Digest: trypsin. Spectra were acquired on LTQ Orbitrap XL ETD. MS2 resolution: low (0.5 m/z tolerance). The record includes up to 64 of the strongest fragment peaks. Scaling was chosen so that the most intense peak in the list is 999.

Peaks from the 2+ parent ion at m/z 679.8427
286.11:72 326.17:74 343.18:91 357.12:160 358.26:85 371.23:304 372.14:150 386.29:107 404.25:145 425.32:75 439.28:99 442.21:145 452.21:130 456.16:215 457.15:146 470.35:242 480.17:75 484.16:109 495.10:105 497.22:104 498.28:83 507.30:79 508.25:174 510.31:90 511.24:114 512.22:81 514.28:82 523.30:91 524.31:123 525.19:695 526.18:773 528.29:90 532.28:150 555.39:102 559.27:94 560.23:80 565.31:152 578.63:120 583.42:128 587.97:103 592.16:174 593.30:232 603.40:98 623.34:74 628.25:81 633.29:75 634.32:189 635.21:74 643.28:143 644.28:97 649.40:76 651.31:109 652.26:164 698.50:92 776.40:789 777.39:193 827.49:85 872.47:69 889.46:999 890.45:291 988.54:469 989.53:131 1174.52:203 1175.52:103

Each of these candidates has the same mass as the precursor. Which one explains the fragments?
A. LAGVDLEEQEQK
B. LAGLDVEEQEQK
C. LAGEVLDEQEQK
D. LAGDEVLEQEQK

Option C: LAGEVLDEQEQK.

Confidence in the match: secure, 99%
Assignments:
343.18: a4
371.23: b4
404.25: y3
442.21: a5
452.21: b5-H2O
470.35: b5
514.28: y4-H2O
532.28: y4
555.39: a6
559.27: y9^2
565.31: b6-H2O
583.42: b6
587.97: y10^2
623.34: y11^2
698.50: b7
776.40: y6
777.39: y6+i
827.49: b8
872.47: y7-NH3
889.46: y7
890.45: y7+i
988.54: y8
989.53: y8+i
1174.52: y10
1175.52: y10+i